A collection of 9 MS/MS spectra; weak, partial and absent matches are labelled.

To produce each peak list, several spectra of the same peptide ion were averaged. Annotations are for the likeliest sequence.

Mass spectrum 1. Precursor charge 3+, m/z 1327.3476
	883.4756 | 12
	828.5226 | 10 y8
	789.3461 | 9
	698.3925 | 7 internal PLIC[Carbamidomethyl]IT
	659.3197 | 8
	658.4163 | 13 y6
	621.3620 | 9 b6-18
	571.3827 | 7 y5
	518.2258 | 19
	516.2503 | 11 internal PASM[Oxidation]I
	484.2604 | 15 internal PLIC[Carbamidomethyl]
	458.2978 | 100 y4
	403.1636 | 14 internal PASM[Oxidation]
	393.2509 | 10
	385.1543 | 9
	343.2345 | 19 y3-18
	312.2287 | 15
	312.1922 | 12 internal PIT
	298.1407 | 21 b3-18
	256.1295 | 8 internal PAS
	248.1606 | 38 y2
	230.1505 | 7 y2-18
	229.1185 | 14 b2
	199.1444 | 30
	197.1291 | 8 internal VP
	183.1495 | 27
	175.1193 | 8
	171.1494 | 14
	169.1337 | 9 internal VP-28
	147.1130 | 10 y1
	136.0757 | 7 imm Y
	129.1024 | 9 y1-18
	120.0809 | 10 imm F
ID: LDSIPLIC[Carbamidomethyl]ITGQVPASM[Oxidation]IGTDAFQEVDTYGISIPITK
Estimated confidence: tentative, 60%
Competing matches: another sequence or form - tentative, 40%

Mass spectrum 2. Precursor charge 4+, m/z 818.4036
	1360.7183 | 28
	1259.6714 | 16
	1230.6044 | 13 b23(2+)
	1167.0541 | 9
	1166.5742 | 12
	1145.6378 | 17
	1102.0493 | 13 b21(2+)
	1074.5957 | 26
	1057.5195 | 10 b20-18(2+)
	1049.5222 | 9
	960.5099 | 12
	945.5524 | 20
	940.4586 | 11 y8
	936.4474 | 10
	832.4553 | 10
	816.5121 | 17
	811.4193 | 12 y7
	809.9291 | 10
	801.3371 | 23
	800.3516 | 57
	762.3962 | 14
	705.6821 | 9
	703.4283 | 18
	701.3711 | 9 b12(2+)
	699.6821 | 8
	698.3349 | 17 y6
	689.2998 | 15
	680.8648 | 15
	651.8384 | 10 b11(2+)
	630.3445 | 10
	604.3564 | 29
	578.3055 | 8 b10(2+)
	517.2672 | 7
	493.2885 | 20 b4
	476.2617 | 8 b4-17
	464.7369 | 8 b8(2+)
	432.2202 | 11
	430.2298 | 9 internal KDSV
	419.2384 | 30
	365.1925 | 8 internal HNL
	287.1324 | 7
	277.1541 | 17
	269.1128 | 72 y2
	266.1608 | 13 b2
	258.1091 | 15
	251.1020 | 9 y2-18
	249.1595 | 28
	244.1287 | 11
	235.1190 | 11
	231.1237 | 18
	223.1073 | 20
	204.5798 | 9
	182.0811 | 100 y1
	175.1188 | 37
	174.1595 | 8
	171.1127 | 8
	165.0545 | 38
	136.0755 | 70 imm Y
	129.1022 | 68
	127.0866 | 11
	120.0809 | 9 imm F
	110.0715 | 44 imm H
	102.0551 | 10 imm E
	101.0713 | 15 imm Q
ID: KHNLPHNSLNFVFHGGSGSTAQEIKDSVSY
Estimated confidence: good, 90%
Share of listed intensity explained: 40%; Stretches of unproven order: K1-H2, N3-L4, P5-S8, L9-N10, F13-A21, K25-V28

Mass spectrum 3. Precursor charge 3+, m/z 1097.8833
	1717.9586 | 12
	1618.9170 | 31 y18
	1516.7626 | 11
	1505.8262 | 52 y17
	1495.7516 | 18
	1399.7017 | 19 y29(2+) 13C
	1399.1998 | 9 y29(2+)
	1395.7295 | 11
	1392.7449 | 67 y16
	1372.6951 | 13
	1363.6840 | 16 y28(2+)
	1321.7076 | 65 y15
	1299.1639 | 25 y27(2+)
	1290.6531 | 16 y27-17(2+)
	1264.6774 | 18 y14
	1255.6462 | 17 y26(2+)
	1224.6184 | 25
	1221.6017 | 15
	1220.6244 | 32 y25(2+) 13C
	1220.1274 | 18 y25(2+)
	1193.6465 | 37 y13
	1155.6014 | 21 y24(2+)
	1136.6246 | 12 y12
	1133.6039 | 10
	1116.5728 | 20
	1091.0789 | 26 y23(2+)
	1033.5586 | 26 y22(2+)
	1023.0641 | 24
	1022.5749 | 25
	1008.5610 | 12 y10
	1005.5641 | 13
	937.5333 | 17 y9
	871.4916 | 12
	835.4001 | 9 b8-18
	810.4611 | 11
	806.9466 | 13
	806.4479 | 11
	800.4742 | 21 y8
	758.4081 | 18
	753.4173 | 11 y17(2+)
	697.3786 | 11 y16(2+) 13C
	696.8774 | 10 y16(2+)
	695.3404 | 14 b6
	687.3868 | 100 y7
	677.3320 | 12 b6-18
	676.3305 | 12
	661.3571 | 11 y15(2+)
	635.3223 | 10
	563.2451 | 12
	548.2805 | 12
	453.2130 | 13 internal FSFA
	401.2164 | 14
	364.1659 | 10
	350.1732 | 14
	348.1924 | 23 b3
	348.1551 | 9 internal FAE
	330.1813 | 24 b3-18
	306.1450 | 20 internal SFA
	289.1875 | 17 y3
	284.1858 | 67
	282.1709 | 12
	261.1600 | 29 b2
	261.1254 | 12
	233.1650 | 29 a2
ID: LFSFAESAEEN[Deamidated]GYQVIIAGAGGAAHLPGMIAAK
Estimated confidence: firm, 99%
Share of listed intensity explained: 67%; Stretches of unproven order: L1-F2, G12-V15, G22-A23, P27-I30, A31-K33

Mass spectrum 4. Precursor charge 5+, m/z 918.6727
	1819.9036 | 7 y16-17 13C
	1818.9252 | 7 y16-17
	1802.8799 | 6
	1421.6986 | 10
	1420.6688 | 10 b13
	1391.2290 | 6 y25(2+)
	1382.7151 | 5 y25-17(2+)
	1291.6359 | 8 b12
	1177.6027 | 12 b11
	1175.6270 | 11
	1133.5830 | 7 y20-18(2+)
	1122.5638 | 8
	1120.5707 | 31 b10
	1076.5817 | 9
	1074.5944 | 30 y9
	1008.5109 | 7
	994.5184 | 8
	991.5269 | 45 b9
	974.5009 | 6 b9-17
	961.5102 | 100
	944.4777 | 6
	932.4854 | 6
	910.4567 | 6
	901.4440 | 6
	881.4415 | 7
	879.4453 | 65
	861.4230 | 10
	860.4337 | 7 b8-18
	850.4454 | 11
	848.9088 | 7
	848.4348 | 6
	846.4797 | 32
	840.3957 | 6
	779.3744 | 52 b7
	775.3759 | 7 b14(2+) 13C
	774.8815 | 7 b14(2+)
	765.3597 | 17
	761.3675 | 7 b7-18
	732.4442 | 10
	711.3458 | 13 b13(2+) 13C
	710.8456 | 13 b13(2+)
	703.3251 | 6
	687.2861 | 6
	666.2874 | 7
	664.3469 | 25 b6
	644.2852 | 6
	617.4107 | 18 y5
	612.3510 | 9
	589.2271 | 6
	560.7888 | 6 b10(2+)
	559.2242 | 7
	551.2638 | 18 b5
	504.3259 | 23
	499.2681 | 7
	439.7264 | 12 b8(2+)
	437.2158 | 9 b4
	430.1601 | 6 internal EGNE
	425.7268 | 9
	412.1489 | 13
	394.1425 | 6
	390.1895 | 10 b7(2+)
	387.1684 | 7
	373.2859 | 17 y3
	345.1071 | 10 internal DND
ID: LGEHNIDVLEGNEQFINAAKIITHPNFN[Deamidated]GNTLDNDIMLIKL
Estimated confidence: speculative, 30%
Competing matches: LGEHNIDVLEGNEQFIN[Deamidated]AAKIITHPNFNGNTLDNDIMLIKL - speculative, 25%; LGEHNIDVLEGNEQFINAAKIITHPN[Deamidated]FNGNTLDNDIMLIKL - speculative, 20%; LGEHNIDVLEGNEQFINAAKIITHPNFNGN[Deamidated]TLDNDIMLIKL - speculative, 10%
Localization is not certain.

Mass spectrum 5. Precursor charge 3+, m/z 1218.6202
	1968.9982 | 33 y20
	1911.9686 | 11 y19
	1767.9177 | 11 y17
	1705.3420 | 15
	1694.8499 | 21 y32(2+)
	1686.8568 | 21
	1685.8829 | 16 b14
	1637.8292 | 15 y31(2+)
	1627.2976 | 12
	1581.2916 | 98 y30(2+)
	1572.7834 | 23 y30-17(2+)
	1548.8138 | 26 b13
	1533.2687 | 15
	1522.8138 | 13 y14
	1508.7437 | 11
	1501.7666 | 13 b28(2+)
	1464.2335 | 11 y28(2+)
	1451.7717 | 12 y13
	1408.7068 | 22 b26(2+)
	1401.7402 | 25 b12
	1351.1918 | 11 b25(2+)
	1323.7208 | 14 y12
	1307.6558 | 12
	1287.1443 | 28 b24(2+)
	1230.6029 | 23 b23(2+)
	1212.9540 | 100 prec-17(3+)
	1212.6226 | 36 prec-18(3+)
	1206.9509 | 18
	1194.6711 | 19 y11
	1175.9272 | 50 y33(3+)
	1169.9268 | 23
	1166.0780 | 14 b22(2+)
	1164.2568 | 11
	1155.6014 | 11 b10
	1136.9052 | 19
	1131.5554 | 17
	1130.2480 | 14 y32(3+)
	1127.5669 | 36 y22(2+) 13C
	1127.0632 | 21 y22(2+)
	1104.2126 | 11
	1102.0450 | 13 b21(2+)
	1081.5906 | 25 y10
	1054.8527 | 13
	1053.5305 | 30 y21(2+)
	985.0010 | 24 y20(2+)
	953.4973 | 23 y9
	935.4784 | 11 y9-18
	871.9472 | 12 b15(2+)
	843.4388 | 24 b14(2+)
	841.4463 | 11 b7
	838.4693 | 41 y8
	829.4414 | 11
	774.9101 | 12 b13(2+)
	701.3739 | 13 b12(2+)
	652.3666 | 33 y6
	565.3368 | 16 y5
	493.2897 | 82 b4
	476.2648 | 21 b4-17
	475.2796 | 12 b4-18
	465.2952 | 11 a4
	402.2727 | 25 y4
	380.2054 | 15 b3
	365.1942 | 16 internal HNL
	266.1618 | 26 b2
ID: KHNLPHNSLNFVFHGGSGSTAQEIKDSVSYGVVK
Estimated confidence: firm, 99%
Share of listed intensity explained: 85%; Stretches of unproven order: P5-H6, S8-N10, F11-V12, G16-S17, G18-T20, S27-V28, G31-K34

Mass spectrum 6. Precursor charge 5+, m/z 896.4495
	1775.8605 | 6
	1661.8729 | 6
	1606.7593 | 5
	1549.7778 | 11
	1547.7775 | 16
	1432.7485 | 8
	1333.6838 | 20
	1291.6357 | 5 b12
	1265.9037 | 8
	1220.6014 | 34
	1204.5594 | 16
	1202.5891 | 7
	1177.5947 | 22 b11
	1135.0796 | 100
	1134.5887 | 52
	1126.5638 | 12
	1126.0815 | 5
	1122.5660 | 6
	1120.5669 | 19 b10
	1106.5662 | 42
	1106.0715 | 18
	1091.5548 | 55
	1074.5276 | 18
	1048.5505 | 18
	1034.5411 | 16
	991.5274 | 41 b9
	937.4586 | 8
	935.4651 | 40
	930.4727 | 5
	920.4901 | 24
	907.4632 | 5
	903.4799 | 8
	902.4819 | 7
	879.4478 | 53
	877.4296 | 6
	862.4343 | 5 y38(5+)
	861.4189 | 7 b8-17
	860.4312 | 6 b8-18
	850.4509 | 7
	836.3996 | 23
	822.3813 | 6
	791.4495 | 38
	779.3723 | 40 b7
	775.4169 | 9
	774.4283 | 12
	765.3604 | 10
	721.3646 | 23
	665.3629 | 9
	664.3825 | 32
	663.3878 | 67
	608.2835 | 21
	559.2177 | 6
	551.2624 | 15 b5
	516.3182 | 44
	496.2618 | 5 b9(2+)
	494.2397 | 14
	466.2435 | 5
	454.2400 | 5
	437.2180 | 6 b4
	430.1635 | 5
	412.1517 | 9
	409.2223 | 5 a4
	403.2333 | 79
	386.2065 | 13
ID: LGEHNIDVLEGNEQFIN[Deamidated]AAKIITHPN[Deamidated]FN[Deamidated]GNTLDNDIMLIK
Estimated confidence: speculative, 10%
Competing matches: LGEHNIDVLEGNEQFIN[Deamidated]AAKIITHPNFN[Deamidated]GNTLDN[Deamidated]DIMLIK - speculative, 10%; LGEHNIDVLEGNEQFIN[Deamidated]AAKIITHPNFN[Deamidated]GN[Deamidated]TLDNDIMLIK - speculative, 5%; LGEHNIDVLEGNEQFINAAKIITHPN[Deamidated]FN[Deamidated]GNTLDN[Deamidated]DIMLIK - speculative, 5%; another sequence or form - fair, 70%
Localization is not certain.

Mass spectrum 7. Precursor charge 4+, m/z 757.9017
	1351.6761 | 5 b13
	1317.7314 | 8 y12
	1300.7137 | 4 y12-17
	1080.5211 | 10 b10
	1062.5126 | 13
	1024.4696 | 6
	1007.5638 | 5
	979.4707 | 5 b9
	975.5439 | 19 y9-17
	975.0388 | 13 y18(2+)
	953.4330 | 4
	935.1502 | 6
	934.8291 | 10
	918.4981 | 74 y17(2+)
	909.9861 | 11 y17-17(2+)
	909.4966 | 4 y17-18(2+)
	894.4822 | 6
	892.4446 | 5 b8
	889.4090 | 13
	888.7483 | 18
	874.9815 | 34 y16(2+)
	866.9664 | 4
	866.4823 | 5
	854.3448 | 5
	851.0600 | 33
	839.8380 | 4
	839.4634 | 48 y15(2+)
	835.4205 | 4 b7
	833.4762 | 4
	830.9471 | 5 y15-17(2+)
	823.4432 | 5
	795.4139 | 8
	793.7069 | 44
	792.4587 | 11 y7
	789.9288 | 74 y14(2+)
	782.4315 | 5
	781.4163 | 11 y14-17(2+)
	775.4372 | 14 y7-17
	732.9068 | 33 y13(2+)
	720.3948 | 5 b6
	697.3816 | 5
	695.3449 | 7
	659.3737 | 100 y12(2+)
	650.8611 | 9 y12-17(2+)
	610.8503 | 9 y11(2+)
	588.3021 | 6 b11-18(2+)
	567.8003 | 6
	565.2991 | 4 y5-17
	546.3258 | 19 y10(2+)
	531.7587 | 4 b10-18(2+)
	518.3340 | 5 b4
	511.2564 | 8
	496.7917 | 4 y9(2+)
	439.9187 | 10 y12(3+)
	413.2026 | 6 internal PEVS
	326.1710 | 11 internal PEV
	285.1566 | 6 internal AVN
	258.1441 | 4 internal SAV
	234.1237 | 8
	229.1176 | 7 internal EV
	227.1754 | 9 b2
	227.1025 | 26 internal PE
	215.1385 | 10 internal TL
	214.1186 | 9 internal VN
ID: LIKYSDN[Deamidated]GSTLSAVNFPEVSLPLHGGRR
Estimated confidence: firm, 99%
Share of listed intensity explained: 74%; Stretches of unproven order: K3-Y4, S5-D6, S20-L21, P22-R28

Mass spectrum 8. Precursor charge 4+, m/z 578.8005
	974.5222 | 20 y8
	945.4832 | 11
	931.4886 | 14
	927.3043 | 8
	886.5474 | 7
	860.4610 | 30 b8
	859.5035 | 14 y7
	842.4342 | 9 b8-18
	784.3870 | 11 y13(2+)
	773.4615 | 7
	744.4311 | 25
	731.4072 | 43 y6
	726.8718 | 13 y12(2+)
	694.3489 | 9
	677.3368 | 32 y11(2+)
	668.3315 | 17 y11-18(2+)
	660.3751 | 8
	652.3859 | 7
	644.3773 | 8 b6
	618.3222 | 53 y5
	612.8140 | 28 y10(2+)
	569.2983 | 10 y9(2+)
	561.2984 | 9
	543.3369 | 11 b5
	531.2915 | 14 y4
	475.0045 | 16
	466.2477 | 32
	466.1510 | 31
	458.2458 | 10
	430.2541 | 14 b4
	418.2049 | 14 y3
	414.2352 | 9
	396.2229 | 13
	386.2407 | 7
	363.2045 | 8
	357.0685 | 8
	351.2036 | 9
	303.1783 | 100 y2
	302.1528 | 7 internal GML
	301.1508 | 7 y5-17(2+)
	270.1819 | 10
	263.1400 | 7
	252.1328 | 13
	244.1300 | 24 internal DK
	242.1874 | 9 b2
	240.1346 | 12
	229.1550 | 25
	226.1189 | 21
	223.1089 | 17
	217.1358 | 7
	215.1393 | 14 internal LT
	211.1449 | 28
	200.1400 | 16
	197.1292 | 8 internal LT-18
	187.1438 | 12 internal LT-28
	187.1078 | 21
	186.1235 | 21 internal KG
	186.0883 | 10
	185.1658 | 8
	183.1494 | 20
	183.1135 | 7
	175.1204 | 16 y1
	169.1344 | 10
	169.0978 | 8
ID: LKGMLTTDVESYDKLSLDQR
Estimated confidence: firm, 99%
Share of listed intensity explained: 53%; Stretches of unproven order: L1-K2, G3-M4

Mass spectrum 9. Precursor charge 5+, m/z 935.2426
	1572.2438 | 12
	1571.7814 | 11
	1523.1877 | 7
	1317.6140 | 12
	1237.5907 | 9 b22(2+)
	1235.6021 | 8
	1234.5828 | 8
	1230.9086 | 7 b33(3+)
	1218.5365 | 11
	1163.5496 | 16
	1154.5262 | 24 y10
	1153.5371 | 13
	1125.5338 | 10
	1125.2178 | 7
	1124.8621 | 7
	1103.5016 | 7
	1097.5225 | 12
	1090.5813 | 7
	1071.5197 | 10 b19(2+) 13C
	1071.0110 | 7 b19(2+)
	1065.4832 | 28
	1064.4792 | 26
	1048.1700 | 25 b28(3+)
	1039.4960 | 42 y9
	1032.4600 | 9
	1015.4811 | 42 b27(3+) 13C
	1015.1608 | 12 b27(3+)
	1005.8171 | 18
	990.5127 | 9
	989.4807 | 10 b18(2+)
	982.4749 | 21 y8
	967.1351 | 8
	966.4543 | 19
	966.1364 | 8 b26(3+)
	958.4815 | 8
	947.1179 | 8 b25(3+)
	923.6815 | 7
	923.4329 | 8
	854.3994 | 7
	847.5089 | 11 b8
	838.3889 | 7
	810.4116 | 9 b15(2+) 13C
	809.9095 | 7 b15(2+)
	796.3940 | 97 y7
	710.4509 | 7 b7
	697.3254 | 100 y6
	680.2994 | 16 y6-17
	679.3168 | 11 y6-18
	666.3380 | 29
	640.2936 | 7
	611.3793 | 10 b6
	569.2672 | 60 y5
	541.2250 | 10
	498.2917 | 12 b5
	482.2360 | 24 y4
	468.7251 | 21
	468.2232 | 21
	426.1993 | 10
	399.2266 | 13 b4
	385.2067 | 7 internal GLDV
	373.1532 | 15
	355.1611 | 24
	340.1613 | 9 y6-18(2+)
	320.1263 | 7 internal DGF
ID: LGLDVLVHGEAERNDMVEYFGEHLDGFVFTQN[Deamidated]GWVQSYGSR
Estimated confidence: good, 95%
Share of listed intensity explained: 59%; Stretches of unproven order: L1-D4, G9-D15, M16-E18, F20-E22, H23-D25, F29-Q31, Y38-R41

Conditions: Source species: Escherichia coli. Which fragmentation method? HCD.